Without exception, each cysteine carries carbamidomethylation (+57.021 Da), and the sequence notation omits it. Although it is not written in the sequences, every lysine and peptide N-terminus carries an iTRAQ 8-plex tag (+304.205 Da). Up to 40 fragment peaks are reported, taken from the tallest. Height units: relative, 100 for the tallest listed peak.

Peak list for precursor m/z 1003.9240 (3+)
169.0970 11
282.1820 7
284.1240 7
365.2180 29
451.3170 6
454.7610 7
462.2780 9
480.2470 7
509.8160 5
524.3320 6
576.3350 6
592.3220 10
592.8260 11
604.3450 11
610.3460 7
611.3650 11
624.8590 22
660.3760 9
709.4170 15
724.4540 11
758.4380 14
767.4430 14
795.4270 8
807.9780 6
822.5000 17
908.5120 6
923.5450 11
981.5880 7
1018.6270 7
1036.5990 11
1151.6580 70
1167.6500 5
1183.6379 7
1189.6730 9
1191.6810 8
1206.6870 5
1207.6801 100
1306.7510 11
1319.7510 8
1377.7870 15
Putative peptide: not identified
Precursor neutral mass: 3008.750 Da

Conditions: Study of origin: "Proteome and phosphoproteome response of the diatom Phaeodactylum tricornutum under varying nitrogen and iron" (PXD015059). The biological source of the sample is Phaeodactylum tricornutum. Recorded for this sample: material: cells. The protease used was trypsin. Instrument | LTQ Orbitrap Velos.